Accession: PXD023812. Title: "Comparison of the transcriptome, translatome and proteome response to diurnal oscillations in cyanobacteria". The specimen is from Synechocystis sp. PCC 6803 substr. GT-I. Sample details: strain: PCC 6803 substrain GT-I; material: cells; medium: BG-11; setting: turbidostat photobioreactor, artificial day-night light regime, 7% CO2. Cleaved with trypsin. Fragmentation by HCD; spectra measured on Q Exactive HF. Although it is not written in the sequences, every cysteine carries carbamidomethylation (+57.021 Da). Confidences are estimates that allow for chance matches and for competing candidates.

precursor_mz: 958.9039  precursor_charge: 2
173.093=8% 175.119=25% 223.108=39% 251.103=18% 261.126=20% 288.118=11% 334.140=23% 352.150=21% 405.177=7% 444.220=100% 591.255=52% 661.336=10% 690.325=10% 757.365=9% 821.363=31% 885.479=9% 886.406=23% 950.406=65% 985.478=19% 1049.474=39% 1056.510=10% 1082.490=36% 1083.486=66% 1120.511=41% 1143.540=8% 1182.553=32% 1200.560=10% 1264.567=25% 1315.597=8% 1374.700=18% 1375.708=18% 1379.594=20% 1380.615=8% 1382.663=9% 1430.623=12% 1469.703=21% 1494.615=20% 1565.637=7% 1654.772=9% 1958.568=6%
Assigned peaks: 175.119 [y1 +R], 444.220 [y4 +PGD], 591.255 [y5 +M(ox)], 690.325 [y6 +V], 821.363 [y7 +M], 950.406 [y8 +E], 1049.474 [y9 +V], 1120.511 [y10 +A], 1264.567 [y12 +GS], 1379.594 [y13 +D], 1494.615 [y14 +D], 251.103 [b2 +SY], 352.150 [b3 +T], 757.365 [y7-CH4SO], 886.406 [y8-CH4SO], 985.478 [y9-CH4SO], 1056.510 [y10-CH4SO], 1143.540 [y11-CH4SO], 1200.560 [y12-CH4SO], 1315.597 [y13-CH4SO], 1430.623 [y14-CH4SO], 334.140 [b3-H2O], 405.177 [b4-H2O], 223.108 [a2], 173.093 [internal TA], 288.118 [internal TAD]
Call: SYTADDGSAVEMVM(ox)PGDR, high
Formula: C77H121N21O32S2 | Theoretical neutral mass: 1915.7928 Da | Mass error: +0.2 ppm | Cleavages seen: 13 of 17 | Protein: Elongation factor Tu (tuf, P74227) | Residues: 344-361 | Taxon: Synechocystis sp.